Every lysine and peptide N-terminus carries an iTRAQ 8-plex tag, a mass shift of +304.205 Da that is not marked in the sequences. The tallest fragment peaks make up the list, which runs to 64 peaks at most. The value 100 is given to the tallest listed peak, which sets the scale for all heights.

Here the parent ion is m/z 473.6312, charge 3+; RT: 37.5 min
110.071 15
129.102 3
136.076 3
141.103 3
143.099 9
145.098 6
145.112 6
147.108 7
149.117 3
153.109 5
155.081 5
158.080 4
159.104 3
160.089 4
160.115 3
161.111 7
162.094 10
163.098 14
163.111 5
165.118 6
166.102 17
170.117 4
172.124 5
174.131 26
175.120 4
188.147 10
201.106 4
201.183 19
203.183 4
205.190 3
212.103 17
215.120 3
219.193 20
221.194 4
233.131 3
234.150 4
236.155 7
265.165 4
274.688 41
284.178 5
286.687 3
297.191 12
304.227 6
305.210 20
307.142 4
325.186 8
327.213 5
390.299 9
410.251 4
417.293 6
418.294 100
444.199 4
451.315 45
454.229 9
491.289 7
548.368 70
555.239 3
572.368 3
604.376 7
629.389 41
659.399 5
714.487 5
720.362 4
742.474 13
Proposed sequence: LPGGLEPK
Reliability: very strong
Mods: only the fixed ones
Elemental formula: C51[13C]14H111N15[15N]2O17
Matched intensity: 54%
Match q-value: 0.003
Observed mass: 1417.872 Da
Assigned peaks: 451.315: y1, 548.368: y2, 274.688: y2++, 418.294: b1, 572.368: b3, 629.389: b4, 742.474: b5, 659.399: y3-H2O, 390.299: a1, 155.081: internal PG, 212.103: internal PGG, 325.186: internal PGGL, 454.229: internal PGGLE, 305.210: whole tag

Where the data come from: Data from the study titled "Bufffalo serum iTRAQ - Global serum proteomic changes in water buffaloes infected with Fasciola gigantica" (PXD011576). Organism(s): Bos taurus. Sample conditions: material: serum; extract: abundant protein depletion (ProteoMiner), tryptic peptides. Digestion was done with trypsin. Instrument = LTQ Orbitrap; fragmentation = HCD.